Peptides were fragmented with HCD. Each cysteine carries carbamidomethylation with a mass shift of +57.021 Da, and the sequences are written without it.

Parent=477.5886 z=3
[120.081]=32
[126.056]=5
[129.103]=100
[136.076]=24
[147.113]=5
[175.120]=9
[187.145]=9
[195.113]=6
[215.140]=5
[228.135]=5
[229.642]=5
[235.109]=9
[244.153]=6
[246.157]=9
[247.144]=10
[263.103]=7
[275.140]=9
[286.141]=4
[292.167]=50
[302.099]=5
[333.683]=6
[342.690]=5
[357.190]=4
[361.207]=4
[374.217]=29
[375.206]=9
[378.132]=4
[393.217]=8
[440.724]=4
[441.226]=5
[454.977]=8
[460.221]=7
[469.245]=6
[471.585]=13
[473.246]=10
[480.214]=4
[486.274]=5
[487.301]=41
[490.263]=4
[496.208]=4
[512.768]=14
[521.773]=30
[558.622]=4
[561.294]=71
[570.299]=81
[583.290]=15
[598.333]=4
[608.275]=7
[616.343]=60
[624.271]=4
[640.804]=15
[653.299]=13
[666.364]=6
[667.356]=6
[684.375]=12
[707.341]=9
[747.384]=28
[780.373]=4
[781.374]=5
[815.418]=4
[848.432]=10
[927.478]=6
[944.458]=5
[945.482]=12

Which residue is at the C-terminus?
R = arginine.

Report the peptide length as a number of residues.
12 residues in total.

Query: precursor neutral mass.
With 1.00728 as the proton mass, (m/z − 1.00728) × 3 = 1429.744 Da.

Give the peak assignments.
175.120 [y1]; 246.157 [y2]; 374.217 [y3]; 487.301 [y4]; 244.153 [y4²⁺]; 616.343 [y5]; 747.384 [y6]; 848.432 [y7]; 945.482 [y8]; 473.246 [y8²⁺]; 521.773 [y9²⁺]; 570.299 [y10²⁺]; 292.167 [b2]; 195.113 [b3²⁺]; 486.274 [b4]; 684.375 [b6]; 342.690 [b6²⁺]; 815.418 [b7]; 944.458 [b8]; 357.190 [y3-NH3]; 598.333 [y5-H2O]; 927.478 [y8-H2O]; 512.768 [y9-H2O²⁺]; 561.294 [y10-H2O²⁺]; 275.140 [b2-NH3]; 469.245 [b4-NH3]; 666.364 [b6-H2O]; 333.683 [b6-H2O²⁺]; 471.585 [parent-H2O³⁺]; 393.217 [internal-PPPT]; 653.299 [internal-PPPTME]; 136.076 [Y immonium]

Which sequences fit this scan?
YKPPPTMEIQAR - 98%

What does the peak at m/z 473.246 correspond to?
The ion y8²⁺ accounts for m/z 473.246: the last 8 residues (PTMEIQAR), charge 2+.